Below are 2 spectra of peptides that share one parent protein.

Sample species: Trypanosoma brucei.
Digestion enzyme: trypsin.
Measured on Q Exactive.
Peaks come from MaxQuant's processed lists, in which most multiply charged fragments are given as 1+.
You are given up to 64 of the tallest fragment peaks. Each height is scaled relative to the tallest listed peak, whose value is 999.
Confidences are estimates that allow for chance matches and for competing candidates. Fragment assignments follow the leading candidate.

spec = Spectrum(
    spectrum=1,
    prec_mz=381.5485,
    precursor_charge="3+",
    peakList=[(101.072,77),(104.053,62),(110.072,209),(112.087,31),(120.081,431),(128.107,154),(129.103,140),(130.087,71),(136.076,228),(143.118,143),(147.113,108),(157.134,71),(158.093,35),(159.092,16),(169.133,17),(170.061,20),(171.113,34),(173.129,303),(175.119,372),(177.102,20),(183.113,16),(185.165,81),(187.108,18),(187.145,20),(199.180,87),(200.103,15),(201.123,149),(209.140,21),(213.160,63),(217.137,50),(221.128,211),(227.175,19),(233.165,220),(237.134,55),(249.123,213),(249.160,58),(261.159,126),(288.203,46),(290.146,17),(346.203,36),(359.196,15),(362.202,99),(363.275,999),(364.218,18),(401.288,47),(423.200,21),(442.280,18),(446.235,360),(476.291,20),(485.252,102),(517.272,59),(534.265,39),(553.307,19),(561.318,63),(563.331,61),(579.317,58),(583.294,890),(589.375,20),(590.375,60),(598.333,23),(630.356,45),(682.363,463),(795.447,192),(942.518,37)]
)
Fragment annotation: 175.119 [y1]; 290.146 [y2]; 446.235 [y4]; 583.294 [y5]; 682.363 [y6]; 795.447 [y7]; 942.518 [y8]; 201.123 [b2]; 158.093 [y1-NH3]; 183.113 [b2-H2O]; 173.129 [a2]; 185.165 [internal IV-CO]; 209.140 [internal VH-CO]; 213.160 [internal IV]; 221.128 [internal TF-CO]; 233.165 [internal FI-CO]; 237.134 [internal VH]; 249.123 [internal TF]; 261.159 [internal FI]; 110.072 [imm. H]; 112.087 [imm. R-NH3]; 120.081 [imm. F]
Ranked matches:
#1 VTFIVHGVDR: 99%

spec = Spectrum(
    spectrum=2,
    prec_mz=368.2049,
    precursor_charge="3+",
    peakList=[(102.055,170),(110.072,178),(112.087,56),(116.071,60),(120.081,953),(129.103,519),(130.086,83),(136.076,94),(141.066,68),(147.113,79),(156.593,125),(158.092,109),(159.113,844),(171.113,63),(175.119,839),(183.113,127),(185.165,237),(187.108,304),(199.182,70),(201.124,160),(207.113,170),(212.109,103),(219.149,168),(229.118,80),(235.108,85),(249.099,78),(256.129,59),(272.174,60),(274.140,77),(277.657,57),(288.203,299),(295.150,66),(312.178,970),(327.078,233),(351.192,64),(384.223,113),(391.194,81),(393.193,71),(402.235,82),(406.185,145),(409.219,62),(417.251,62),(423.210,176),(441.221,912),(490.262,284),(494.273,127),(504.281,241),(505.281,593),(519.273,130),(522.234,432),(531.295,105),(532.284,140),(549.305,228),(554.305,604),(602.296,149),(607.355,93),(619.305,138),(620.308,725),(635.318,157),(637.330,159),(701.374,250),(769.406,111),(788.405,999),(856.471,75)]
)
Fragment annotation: 175.119 [y1]; 312.178 [y2]; 156.593 [y2++]; 441.221 [y3]; 554.305 [y4]; 277.657 [y4++]; 701.374 [y5]; 351.192 [y5++]; 788.405 [y6]; 402.235 [b4]; 549.305 [b5]; 158.092 [y1-NH3]; 295.150 [y2-NH3]; 423.210 [y3-H2O]; 212.109 [y3-H2O++]; 384.223 [b4-H2O]; 531.295 [b5-H2O]; 159.113 [internal SV-CO]; 187.108 [internal SV]; 207.113 [internal SF-CO]; 235.108 [internal SF]; 256.129 [internal SVS-H2O]; 274.140 [internal SVS]; 102.055 [imm. E]; 110.072 [imm. H]; 112.087 [imm. R-NH3]; 120.081 [imm. F]
Ranked matches:
#1 KSVSFLEHR: 99%

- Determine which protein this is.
  Acetyl-CoA carboxylase, putative (Tb08.10K10.720, Q57YR7).